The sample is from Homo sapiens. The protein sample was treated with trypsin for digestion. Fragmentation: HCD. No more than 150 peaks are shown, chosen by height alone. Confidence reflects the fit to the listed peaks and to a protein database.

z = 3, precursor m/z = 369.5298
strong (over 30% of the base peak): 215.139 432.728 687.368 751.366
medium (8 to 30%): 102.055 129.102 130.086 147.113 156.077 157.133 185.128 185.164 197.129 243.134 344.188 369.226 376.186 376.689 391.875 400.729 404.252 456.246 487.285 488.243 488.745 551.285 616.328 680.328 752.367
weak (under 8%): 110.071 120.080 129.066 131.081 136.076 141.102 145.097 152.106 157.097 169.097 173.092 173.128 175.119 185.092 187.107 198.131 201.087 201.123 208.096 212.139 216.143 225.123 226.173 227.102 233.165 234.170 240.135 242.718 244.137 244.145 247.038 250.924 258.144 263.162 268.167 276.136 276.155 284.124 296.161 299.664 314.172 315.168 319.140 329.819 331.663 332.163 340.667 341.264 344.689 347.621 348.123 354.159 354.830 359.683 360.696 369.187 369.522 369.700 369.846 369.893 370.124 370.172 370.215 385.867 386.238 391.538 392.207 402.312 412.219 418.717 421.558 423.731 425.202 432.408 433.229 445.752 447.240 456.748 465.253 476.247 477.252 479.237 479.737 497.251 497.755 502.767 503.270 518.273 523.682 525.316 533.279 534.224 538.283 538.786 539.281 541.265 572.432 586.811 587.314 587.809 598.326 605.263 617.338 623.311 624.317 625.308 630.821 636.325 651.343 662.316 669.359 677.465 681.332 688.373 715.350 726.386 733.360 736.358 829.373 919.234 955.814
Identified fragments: immonium E at 102.055 | y1-H2O+ at 129.102 | y1-NH3+ at 130.086 | y1+ at 147.113 | int LA-CO at 157.133 | int AE-CO at 173.092 | int LA at 185.128 | int AE at 201.087 | a2+ at 215.139 | a2+ M+1 at 216.143 | b2-H2O+ at 225.123 | b2+ at 243.134 | b2+ M+1 at 244.137 | y2-H2O+ at 258.144 | int M[Oxidation]K at 276.136 | y2+ at 276.155 | int ELA-H2O at 296.161 | int ELA at 314.172 | y5-H2O++ at 331.663 | y5-H2O++ M+1 at 332.163 | y5++ at 340.667 | y6-CH4SO++ at 344.188 | y6-CH4SO++ M+1 at 344.689 | int AEM[Oxidation] at 348.123 | y6++ at 376.186 | y6++ M+1 at 376.689 | y3-H2O+ at 386.238 | y7-CH4SO++ at 400.729 | y3+ at 404.252 | y7++ at 432.728 | y7++ M+1 at 433.229 | y8-CH4SO++ at 465.253 | y4-CH4SO+ at 487.285 | y8-H2O++ at 488.243 | y8-H2O++ M+1 at 488.745 | y8++ at 497.251 | y8++ M+1 at 497.755 | y4-H2O+ at 533.279 | int EM[Oxidation]KE at 534.224 | b5-H2O+ at 538.283 | y4+ at 551.285 | y5-CH4SO+ at 616.328 | y5-H2O+ at 662.316 | y5+ at 680.328 | y5+ M+1 at 681.332 | y6-CH4SO+ at 687.368 | y6-CH4SO+ M+1 at 688.373 | y6-H2O+ at 733.360 | y6+ at 751.366 | y6+ M+1 at 752.367
Best match: LELAEM[Oxidation]KEK (99%)
Theoretical neutral mass: 1105.5689 Da; Error: -1.2 ppm; Share of listed intensity explained: 66%; Bonds covered: 8 of 8; Organism: Homo sapiens